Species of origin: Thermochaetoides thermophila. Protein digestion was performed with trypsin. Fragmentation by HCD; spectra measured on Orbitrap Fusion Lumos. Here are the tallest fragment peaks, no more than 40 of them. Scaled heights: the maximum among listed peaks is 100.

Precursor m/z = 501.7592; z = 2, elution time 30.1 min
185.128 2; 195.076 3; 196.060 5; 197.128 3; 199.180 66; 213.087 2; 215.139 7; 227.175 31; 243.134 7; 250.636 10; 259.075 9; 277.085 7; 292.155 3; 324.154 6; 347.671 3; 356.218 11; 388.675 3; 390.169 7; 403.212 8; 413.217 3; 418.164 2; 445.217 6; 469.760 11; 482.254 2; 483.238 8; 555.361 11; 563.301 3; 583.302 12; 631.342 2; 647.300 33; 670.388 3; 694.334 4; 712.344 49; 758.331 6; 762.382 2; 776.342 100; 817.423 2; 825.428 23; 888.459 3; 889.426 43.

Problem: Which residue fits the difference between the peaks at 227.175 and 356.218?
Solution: Observed difference: 129.043. Matching residue: glutamate (E). Residue mass: 129.043.

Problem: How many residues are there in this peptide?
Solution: The peptide is 8 residues long.

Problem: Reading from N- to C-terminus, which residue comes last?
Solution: R (arginine).

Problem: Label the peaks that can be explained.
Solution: y3 +PMR at 403.21, y4(2+) +P at 250.64, y5 +M[Oxidation] at 647.30, y5(2+) at 324.15, y6 +E at 776.34, y6(2+) at 388.68, y7 +L at 889.43, y7(2+) at 445.22, b2 +IL at 227.18, b3 +E at 356.22, y4-H2O at 482.25, y4-NH3 at 483.24, y5-CH4SO at 583.30, y5-CH4SO(2+) at 292.16, y6-CH4SO at 712.34, y6-H2O at 758.33, y7-CH4SO at 825.43, y7-CH4SO(2+) at 413.22, a2 at 199.18, precursor-CH4SO(2+) at 469.76, internal LE-CO at 215.14, internal LE at 243.13, internal EM[Oxidation]-H2O at 259.08, internal EM[Oxidation] at 277.09, internal LEM[Oxidation] at 390.17

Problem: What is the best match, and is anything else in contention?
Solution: ILEM[Oxidation]PPMR, firm
Probably mixed in: IAM[Oxidation]DPALVR (2+), giving b2 at 185.13, y5 at 555.36, y6 at 670.39, y7 at 817.42, y8 at 888.46